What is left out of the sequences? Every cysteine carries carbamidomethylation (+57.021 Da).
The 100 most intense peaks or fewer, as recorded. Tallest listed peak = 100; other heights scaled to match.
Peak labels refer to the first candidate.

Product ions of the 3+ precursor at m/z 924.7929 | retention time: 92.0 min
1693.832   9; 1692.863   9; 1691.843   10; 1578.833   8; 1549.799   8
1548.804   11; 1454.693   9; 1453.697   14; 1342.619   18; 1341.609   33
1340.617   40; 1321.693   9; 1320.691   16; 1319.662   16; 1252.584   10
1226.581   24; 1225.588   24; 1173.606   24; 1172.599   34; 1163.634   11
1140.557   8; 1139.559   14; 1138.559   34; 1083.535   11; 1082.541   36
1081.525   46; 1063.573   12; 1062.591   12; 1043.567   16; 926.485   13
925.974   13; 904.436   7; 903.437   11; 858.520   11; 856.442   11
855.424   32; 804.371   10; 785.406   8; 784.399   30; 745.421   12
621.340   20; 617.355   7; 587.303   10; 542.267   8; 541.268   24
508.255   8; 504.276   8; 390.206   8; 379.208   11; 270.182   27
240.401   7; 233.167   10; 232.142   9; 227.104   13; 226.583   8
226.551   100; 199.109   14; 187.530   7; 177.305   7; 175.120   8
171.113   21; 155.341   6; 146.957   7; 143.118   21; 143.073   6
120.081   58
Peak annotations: 120.081 immonium F, 1081.525 y9, 1340.617 y12, 1172.599 b10, 1138.559 y10, 1341.609 y12 13C, 855.424 y7, 784.399 y6, 270.182 b3, 1173.606 b10 13C, 1226.581 y11 13C, 541.268 y9(2+), 1225.588 y11, 143.118 a2, 171.113 b2, 621.340 y5, 1342.619 y12 13C2, 1043.567 b9, 1319.662 b11, 199.109 internal PE-CO, 1453.697 y13, 1139.559 y10 13C, 227.104 internal PE, 379.208 y3, 1691.843 b15, 232.142 y2, 1454.693 y13 13C, 785.406 y6 13C, 1140.557 y10 13C2, 175.120 y1, 390.206 internal EFI, 508.255 y4
Suggested sequence: GLVVFRDQQEFIDSGPEAYLEFGR
How sure: confident, 99%
Modifications: none
Elemental formula: C126H186N32O39
Calculated monoisotopic mass: 2771.3555 Da
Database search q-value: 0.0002
Order not shown by the fragments: G1-L2, V4-Q9, P16-E17

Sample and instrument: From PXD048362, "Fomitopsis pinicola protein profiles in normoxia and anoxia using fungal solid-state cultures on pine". This sample is of Fomitopsis pinicola origin. Digest: trypsin. Source instrument: Orbitrap Exploris 480.